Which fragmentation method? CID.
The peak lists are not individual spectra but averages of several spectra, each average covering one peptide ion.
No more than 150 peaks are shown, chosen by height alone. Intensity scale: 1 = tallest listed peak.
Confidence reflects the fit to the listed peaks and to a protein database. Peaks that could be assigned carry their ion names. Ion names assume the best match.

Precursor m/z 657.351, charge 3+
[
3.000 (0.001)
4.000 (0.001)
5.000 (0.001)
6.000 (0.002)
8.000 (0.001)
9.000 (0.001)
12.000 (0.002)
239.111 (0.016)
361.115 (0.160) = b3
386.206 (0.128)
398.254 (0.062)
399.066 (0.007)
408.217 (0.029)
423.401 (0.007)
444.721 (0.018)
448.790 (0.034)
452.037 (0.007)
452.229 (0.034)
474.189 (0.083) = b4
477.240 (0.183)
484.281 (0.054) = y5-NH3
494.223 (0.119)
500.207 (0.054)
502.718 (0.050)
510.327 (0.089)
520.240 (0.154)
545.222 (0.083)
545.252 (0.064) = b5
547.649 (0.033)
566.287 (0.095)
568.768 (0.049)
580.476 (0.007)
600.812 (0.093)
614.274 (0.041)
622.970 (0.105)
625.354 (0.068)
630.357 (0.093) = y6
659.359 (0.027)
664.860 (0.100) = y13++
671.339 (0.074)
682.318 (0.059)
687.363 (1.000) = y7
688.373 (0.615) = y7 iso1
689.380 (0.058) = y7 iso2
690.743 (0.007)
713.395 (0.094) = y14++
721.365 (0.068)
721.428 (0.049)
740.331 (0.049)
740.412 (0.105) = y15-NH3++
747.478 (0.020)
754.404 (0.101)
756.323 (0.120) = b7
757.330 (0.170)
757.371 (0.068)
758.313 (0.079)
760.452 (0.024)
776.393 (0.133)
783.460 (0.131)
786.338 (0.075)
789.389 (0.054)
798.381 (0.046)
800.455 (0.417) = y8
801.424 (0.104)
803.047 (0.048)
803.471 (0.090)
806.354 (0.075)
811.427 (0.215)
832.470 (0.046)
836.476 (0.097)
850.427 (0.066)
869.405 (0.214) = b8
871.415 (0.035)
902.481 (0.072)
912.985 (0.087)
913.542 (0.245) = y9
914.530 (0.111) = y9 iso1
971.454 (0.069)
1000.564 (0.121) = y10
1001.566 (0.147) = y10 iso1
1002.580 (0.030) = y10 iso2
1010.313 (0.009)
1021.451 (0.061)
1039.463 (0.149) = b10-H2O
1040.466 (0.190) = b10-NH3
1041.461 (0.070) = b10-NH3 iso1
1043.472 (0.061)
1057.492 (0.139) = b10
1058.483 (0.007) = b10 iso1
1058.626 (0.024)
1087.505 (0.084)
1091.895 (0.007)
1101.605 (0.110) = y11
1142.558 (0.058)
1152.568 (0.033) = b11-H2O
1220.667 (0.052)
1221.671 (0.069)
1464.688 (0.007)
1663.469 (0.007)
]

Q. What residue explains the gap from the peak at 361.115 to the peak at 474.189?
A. The two peaks differ by 113.074; this matches leucine or isoleucine (L/I), residue mass 113.084.

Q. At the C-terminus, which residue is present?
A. It is arginine (R).

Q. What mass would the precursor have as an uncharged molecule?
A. From (m/z − 1.00728) × 3 we get 1969.031 Da.

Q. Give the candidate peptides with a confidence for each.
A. MNDIAPNLTSLIGEVVGAR (very high)

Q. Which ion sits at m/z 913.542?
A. m/z 913.542 = y9; the last 9 residues (LIGEVVGAR), charge 1+.

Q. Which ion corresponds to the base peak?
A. m/z 687.363 is identified as y7, representing the last 7 residues (GEVVGAR), charge 1+.

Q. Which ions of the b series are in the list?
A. b3, b4, b5, b7, b8 and b10.